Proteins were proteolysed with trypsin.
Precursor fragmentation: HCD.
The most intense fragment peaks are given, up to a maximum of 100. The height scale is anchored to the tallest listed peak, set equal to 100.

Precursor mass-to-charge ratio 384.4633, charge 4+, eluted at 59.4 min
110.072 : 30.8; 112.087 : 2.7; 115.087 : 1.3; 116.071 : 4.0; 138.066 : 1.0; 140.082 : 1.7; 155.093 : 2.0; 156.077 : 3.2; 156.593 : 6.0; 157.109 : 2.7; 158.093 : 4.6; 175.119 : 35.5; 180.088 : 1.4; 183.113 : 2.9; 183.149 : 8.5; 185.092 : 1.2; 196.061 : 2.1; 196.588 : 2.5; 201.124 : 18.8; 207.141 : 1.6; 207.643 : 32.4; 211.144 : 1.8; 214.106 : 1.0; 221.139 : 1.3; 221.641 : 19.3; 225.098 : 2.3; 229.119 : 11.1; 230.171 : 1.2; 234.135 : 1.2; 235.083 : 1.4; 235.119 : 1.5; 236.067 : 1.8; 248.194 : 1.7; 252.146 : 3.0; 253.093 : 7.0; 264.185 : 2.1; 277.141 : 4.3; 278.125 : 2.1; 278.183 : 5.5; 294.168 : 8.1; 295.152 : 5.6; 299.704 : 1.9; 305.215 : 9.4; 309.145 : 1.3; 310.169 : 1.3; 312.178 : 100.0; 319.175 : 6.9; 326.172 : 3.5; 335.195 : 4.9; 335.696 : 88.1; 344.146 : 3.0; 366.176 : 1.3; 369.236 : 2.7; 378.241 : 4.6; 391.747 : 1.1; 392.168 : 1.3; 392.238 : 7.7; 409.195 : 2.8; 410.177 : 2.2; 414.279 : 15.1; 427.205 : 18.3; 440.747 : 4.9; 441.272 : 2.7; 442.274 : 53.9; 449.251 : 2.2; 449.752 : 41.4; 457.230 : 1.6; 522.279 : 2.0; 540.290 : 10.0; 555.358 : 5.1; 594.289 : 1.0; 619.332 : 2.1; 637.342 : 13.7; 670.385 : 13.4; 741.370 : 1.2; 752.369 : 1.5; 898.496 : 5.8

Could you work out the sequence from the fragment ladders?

Precursor m/z 384.4633 at 4+ works out to 1533.824 Da neutral mass.

Starting from water plus a proton (19.018), the y series reads from the C-terminus:
y1 175.119: +156.101 = R
y2 312.178: +137.059 = H
y3 427.205: +115.027 = D
y4 540.290: +113.085 = L/I
y5 637.342: +97.052 = P
y6 752.369: +115.027 = D
Step from the final y ion to the whole peptide (MH+): 782.46 = a gap (residues unknown)

b series, N-terminal residue first, counted from a proton (1.007):
b1 442.274: +441.267 = H with the terminal +304.21
b2 555.358: +113.084 = L/I
b3 670.385: +115.027 = D
b5 898.496: +228.111 = a gap (could be D + L/I, or E + V, or M + P, in either order)

The complement of y 752.369 lies 113.08 from b 670.385: L/I

The matching sequence is (tmtpro)-HLDLDPLDHR, which has a calculated mass of 1533.822 Da. The ladders do not distinguish L from I.

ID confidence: very high
Ion assignments: Imm-H 110.072 | Imm-R-NH3 112.087 | y2++ 156.593 | y1-H2O 157.109 | y1-NH3 158.093 | y1 175.119 | int(PL-CO) 183.149 | int(LD-CO) 201.124 | int(PL) 211.144 | y3++ 214.106 | b1++ 221.641 | int(DH-CO) 225.098 | int(LD) 229.119 | int(DH) 253.093 | b2++ 278.183 | y2-H2O 294.168 | y2-NH3 295.152 | intact tag 305.215 | y5-H2O++ 310.169 | y2 312.178 | y5++ 319.175 | int(LDP) 326.172 | b3++ 335.696 | int(DLD) 344.146 | int(LDH) 366.176 | b4++ 392.238 | y3-H2O 409.195 | y3-NH3 410.177 | a1 414.279 | y3 427.205 | b5-H2O++ 440.747 | b1 442.274 | b5++ 449.752 | int(LDLD) 457.230 | y4-H2O 522.279 | y4 540.290 | b2 555.358 | y5-H2O 619.332 | y5 637.342 | b3 670.385 | y6 752.369 | b5 898.496